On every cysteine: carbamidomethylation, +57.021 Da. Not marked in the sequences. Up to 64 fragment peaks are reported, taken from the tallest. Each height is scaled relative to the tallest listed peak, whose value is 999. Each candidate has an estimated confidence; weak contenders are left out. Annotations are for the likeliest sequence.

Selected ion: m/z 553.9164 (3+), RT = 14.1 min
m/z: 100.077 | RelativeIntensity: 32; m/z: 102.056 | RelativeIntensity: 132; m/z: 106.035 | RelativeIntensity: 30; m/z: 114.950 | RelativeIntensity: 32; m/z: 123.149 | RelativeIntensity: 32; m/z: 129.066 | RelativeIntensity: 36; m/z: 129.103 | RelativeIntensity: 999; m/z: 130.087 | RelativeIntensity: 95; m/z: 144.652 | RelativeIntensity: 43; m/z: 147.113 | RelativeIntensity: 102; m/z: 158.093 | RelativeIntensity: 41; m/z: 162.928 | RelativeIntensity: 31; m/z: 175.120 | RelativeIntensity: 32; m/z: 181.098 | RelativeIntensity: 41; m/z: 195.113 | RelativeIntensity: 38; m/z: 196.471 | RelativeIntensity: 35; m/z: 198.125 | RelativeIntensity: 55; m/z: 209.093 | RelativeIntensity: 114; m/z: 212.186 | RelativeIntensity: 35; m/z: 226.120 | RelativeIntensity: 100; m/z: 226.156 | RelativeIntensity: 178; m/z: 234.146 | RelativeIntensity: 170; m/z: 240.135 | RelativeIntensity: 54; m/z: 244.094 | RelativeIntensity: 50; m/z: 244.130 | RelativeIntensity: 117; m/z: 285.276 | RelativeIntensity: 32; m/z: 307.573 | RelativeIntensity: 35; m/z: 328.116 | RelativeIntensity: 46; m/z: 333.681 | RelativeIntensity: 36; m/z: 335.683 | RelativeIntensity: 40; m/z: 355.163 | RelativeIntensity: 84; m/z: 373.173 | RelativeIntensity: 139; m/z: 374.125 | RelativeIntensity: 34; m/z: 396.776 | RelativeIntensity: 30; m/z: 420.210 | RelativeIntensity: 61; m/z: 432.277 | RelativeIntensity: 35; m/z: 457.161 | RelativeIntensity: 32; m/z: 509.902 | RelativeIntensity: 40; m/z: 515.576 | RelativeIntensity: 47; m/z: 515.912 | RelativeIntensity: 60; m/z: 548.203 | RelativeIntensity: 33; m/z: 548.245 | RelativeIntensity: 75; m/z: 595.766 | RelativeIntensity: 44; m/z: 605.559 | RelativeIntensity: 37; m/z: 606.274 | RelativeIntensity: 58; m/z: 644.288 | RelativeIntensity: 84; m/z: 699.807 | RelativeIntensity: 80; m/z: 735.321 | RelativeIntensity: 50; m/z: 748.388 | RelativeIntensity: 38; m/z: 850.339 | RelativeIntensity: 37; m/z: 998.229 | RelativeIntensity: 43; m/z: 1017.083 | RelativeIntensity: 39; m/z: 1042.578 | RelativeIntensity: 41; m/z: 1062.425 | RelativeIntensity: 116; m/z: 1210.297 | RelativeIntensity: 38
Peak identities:
- 147.113: y1 +K
- 234.146: y2 +S
- 420.210: y4 +GE
- 606.274: y6 +GE
- 735.321: y7 +E
- 850.339: y8 +D
- 1062.425: y10 +PD
- 595.766: y11^2+ +K
- 644.288: y12^2+ +P
- 515.576: y14^3+ +KE
- 244.130: b2 +DK
- 373.173: b3 +E
- 129.103: y1-18
- 130.087: y1-17
- 699.807: y13-18^2+
- 226.120: b2-18
- 355.163: b3-18
- 548.245: prec-17^3+
- 244.094: int(GEG)
- 328.116: int(PDD)
- 457.161: int(PDDE)
- 102.056: imm. E
- 515.912: y14^3+ isotope
Possible identities:
1. DKEPKPDDEGEGESK (0.99)
Modified residues: none
Formula: C67H106N18O31
Calculated mass: 1658.7271 Da
Mass error: +0.1 ppm
Intensity explained: 66%
Bond coverage: 11 of 14
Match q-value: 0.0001
Source protein: BMA-NID-1, isoform d (bma-nid-1, A0A0J9XW05)
Position in protein: 346-360
Neutral mass: 1658.727 Da
Residues the ladder does not order: P6-D7, G10-E11, G12-E13

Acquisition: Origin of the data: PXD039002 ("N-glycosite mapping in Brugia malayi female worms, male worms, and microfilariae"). The sample under study is from Brugia malayi. Sample conditions: material: whole worms; time: adult male; treatment: PNGase F deglycosylation in 18O water; extract: total tryptic peptides (no enrichment). Proteolytic enzyme: trypsin. What were the spectra measured on? Q Exactive.